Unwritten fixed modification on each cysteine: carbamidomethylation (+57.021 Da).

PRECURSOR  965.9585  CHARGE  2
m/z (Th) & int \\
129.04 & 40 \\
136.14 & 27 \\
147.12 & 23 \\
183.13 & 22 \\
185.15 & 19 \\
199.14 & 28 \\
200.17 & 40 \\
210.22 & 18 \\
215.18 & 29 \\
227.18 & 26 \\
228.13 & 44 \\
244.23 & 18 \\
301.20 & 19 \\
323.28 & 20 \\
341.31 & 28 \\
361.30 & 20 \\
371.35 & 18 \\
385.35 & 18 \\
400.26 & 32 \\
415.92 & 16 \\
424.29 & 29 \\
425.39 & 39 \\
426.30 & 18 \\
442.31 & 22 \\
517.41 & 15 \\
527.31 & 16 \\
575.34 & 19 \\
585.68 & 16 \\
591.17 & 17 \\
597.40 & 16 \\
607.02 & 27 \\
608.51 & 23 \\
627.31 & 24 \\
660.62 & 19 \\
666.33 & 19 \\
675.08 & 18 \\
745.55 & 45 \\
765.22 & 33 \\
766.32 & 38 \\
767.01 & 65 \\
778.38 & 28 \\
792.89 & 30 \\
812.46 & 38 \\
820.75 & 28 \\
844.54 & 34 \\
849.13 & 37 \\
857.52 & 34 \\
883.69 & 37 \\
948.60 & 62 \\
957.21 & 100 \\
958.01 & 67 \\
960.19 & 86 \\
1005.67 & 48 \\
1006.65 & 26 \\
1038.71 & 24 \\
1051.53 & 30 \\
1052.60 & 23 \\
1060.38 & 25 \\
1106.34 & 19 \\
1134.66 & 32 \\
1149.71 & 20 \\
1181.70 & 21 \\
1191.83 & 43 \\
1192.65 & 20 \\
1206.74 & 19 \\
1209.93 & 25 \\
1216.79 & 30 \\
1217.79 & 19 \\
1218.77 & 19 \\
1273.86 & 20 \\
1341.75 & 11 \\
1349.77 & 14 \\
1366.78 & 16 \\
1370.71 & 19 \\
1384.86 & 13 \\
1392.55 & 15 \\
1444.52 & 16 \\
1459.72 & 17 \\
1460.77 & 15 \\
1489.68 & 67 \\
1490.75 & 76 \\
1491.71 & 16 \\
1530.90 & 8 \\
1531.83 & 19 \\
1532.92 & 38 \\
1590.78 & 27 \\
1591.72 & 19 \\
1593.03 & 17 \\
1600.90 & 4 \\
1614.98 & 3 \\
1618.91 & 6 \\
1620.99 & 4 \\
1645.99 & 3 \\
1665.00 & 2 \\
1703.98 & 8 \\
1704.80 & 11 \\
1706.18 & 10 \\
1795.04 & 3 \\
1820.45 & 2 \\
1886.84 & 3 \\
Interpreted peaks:
y1-H2O 129.04
imm(Y) 136.14
y1 147.12
a2 200.17
b2-H2O 210.22
b2 228.13
b3-H2O 323.28
b3 341.31
b4-H2O 424.29
b4-NH3 425.39
b4 442.31
y13++ 745.55
y7 812.46
b8 857.52
p-H2O++ 957.21
b11 1206.74
y12 1392.55
b14-H2O 1459.72
y13 1489.68
y13 13C 1490.75
y14 1590.78
y14 13C 1591.72
y15 1703.98
Ranked matches: {"QVITPTGCVYSGVDFCK": "almost certain"}
Elemental formula: C84H131N21O27S2
Calculated monoisotopic mass: 1929.8965 Da
Precursor error: +3.1 ppm
Matched intensity: 31%
Backbone bonds with an ion: 8 of 16
From protein: Uridine kinase-like protein 4 (UKL4, O65583)
Location: 311-327
Order not shown by the fragments: Q1-V2, T6-C8, V9-Y10, G12-C16

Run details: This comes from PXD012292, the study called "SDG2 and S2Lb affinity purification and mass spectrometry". Biological source: Arabidopsis thaliana. Anti-GFP or anti-MYC trap immunoprecipitation from 10-day-old seedlings in modified RIPA buffer; single SDS-PAGE gel slice, in-gel trypsin/LysC digestion; nanoLC C18 100-min gradient on Orbitrap Fusion, HCD MS/MS in ion trap. Sample conditions: material: seedlings; time: 10 days old. Digested with trypsin. Source instrument: Orbitrap Fusion. Low-resolution MS/MS; allow 0.5 m/z on fragment masses.